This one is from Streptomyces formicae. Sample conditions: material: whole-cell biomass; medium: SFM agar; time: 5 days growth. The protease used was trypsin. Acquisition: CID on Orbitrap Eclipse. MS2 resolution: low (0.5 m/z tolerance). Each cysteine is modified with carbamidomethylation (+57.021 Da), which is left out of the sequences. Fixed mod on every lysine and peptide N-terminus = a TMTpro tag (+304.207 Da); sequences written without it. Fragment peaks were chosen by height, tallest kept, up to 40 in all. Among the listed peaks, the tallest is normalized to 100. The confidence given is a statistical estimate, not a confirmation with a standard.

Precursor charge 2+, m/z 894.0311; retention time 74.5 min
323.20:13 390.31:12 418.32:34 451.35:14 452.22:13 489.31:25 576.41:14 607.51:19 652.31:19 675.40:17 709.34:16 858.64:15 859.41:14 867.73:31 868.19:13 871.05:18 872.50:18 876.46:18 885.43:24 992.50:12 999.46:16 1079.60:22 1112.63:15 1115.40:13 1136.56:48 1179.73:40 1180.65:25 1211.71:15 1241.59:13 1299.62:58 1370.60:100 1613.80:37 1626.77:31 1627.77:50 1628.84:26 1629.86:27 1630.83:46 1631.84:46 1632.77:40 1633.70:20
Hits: {"TAVVLGYGDVGK": 0.90}
Modified residues: only the fixed ones; Calculated monoisotopic mass: 1786.0486 Da; Precursor error: -0.5 ppm; Share of listed intensity explained: 11%; Backbone bonds with an ion: 5 of 11; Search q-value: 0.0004; From protein: Adenosylhomocysteinase (ahcY, A0A291Q9P7); Protein positions: 266-277; Organism: Streptomyces formicae; Residues whose order the peaks leave open: T1-V3, G6-D9, V10-G11
Peak identities: 451.35 -> y1; 576.41 -> b3; 607.51 -> y3; 675.40 -> b4; 999.46 -> y7; 1112.63 -> y8; 1211.71 -> y9